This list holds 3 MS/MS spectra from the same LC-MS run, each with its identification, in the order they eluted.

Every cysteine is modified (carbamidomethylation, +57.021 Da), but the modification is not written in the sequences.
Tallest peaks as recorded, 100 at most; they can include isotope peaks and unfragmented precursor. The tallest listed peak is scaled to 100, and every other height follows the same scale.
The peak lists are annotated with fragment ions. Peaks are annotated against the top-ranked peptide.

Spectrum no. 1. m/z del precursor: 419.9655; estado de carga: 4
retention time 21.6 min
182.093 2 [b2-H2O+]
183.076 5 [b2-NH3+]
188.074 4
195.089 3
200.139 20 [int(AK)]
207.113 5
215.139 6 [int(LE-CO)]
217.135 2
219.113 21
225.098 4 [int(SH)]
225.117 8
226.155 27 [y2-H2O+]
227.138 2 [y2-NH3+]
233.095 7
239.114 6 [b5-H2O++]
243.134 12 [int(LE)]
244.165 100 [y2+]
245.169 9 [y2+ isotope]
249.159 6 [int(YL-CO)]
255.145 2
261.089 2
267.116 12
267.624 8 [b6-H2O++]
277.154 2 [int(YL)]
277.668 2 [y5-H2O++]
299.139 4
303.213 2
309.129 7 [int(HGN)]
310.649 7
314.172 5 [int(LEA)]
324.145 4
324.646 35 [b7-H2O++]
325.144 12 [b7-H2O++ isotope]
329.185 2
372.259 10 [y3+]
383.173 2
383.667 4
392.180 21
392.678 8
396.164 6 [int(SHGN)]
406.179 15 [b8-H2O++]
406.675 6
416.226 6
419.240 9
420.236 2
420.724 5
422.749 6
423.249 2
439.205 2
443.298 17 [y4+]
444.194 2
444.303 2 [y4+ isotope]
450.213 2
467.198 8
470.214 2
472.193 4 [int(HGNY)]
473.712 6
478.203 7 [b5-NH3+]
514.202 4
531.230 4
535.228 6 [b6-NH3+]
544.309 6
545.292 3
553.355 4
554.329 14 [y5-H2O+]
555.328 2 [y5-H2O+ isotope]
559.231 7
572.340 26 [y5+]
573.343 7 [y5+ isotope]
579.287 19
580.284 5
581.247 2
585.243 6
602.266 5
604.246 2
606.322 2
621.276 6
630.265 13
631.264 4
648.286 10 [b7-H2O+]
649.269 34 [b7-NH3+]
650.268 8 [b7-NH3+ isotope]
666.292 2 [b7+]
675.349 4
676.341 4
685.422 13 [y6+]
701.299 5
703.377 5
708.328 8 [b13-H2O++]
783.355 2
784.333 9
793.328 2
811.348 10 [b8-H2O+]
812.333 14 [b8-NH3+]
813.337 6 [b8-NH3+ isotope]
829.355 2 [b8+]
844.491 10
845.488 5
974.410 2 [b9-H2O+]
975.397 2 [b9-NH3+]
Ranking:
* QAASHGNYYLEAKPK (0.99)
Molecular formula: C75H113N21O23
Share of listed intensity explained: 61%
Bond coverage: 7 of 14
Measured neutral mass: 1675.833 Da

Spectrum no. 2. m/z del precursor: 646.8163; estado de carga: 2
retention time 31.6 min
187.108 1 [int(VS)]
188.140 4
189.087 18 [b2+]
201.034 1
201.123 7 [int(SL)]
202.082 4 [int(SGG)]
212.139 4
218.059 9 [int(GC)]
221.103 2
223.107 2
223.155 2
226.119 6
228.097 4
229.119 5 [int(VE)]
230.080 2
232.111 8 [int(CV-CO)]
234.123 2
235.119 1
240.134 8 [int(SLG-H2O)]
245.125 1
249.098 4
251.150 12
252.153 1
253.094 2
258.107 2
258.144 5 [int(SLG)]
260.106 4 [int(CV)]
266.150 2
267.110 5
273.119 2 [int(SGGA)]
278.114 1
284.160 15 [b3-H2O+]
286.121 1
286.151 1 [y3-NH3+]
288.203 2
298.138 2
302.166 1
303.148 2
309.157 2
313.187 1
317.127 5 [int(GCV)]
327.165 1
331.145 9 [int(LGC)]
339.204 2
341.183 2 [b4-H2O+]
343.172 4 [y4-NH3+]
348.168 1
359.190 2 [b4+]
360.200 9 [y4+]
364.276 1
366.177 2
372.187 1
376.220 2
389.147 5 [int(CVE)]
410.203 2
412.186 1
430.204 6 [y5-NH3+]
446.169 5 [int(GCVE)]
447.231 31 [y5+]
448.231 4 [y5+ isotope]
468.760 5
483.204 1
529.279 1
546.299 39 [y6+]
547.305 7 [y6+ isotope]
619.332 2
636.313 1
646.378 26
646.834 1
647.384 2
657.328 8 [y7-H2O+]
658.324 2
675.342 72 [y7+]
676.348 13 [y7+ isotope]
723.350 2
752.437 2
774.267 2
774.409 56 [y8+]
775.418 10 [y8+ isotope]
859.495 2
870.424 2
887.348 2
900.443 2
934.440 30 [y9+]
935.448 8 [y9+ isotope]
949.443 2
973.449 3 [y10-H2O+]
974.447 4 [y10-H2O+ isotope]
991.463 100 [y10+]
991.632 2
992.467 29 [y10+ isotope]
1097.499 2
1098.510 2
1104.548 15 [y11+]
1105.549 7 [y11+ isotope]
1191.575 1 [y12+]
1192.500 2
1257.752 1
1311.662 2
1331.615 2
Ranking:
* TSLGCVEVSGGAR (0.99)
Molecular formula: C51H89N17O20S
Share of listed intensity explained: 79%
Bond coverage: 9 of 12
Measured neutral mass: 1291.618 Da

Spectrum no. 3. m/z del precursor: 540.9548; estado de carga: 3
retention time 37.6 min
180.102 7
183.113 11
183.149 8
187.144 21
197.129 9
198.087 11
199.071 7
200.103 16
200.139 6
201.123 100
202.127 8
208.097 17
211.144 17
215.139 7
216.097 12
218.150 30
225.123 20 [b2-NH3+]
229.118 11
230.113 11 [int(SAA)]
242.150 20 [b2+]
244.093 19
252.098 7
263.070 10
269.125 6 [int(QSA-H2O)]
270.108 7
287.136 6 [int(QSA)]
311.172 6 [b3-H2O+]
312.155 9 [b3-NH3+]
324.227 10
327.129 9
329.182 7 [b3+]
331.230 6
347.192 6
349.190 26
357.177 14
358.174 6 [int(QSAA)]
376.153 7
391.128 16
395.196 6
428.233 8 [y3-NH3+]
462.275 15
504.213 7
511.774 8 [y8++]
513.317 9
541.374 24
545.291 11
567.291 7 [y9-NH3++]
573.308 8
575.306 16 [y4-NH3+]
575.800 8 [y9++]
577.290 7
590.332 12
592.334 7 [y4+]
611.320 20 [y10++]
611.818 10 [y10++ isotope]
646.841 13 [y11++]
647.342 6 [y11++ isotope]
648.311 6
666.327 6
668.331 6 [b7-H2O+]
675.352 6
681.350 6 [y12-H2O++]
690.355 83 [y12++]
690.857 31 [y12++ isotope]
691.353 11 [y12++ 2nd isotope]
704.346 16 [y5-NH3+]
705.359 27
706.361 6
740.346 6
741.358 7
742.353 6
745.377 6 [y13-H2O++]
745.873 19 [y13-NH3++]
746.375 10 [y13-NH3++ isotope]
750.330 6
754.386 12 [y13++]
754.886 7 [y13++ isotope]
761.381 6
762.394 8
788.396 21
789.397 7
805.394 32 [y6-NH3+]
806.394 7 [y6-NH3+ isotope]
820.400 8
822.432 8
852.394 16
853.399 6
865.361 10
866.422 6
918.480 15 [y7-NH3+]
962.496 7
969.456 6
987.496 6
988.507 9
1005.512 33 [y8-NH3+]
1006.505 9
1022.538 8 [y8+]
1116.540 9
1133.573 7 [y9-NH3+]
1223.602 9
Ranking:
* LQSAAQSLTEFNRR (0.99)
Molecular formula: C68H113N23O23
Share of listed intensity explained: 40%
Bond coverage: 7 of 13
Measured neutral mass: 1619.843 Da

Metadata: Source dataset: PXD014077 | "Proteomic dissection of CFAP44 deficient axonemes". The origin of the sample is Leishmania mexicana MHOM/GT/2001/U1103. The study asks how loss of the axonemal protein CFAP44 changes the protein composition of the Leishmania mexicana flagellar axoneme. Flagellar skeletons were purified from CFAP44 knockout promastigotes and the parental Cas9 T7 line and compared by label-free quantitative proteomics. Sample conditions: strain: MHOM/GT/2001/U1103 Cas9 T7; material: flagellar skeletons (axonemes) of promastigotes; genotype: parental (Cas9 T7); extract: detergent- and salt-insoluble flagellar skeleton fraction. For digestion, trypsin was used. The fragmentation method was HCD, and the measurements were made on Q Exactive.